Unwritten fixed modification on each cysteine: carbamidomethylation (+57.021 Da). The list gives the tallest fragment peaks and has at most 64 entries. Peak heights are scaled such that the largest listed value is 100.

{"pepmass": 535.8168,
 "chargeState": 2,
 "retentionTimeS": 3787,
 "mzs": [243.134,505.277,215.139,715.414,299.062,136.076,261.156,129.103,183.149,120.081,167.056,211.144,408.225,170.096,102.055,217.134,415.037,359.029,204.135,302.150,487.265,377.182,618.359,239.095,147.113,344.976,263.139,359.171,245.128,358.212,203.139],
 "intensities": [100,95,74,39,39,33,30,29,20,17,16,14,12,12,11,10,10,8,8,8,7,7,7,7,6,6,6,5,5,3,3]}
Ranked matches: {"IEIPLPFGGK": 0.99}
Formula: C52H83N11O13 | Theoretical neutral mass: 1069.6172 Da | Error: +1.7 ppm | Matched intensity: 76% | Backbone bonds with an ion: 8 of 9 | Neutral mass: 1069.619 Da
Identified fragments:
mz,ion
102.055,Imm-E
120.081,Imm-F
129.103,y_1-H2O
147.113,y_1
183.149,IP-CO internal
204.135,y_2
211.144,IP internal
215.139,a_2
217.134,PF-CO internal
243.134,b_2
245.128,PF internal
261.156,y_3
302.150,PFG internal
358.212,y_7(2+)
359.171,PFGG internal
408.225,y_4
505.277,y_5
618.359,y_6
715.414,y_7

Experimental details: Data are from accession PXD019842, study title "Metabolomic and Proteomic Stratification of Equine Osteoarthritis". The sample derives from Equus caballus. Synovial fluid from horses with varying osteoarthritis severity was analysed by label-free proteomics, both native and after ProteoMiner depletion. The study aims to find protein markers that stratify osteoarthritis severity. Digested with trypsin. The mass spectrometer was Q Exactive.